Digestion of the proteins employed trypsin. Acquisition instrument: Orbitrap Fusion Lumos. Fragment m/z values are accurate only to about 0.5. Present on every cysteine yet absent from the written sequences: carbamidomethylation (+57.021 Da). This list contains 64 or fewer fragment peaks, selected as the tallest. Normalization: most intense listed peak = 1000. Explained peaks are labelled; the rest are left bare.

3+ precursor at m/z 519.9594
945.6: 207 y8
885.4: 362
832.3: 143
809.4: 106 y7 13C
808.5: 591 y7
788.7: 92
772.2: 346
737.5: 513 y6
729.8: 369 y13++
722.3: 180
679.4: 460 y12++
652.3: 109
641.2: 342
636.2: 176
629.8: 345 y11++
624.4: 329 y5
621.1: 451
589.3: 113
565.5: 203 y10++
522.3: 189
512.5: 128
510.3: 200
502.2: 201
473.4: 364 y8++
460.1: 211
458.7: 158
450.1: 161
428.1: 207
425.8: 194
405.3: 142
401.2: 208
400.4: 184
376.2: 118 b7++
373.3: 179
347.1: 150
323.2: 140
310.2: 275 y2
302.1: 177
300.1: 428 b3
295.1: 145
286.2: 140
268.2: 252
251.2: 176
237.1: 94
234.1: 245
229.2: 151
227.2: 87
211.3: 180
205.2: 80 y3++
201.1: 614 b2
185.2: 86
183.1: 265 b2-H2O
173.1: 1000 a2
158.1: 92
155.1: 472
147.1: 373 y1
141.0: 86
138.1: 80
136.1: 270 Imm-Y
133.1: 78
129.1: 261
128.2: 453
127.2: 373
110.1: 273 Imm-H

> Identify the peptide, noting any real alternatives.
1) VTVEALHALQSVYK	99%

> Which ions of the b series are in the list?
b2, b3 and b7.